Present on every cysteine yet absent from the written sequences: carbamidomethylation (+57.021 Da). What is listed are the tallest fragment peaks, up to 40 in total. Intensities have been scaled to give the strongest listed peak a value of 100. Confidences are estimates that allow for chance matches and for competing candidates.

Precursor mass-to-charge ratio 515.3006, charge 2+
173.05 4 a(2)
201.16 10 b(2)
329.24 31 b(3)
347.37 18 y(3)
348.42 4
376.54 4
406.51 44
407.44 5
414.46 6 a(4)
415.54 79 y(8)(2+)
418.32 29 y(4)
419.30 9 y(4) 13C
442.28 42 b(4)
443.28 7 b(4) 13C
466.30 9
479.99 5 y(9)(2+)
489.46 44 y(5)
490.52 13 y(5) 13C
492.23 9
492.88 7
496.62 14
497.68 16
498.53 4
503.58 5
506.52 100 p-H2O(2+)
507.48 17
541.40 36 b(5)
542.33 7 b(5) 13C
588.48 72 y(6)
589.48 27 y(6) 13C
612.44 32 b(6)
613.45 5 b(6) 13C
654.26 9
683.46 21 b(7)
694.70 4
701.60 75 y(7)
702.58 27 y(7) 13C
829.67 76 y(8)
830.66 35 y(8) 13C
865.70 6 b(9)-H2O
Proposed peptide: AEQIVAATVK, 0.99
Mods: none
Monoisotopic mass: 1028.5866 Da
Precursor error: +0.0 ppm
Measured neutral mass: 1028.587 Da

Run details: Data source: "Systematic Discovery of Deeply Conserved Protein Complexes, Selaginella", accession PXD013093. Derived from Selaginella moellendorffii. Proteolysis was carried out with trypsin. Source instrument: Orbitrap Fusion Lumos. Fragment masses are of low resolution, good to about 0.5 m/z.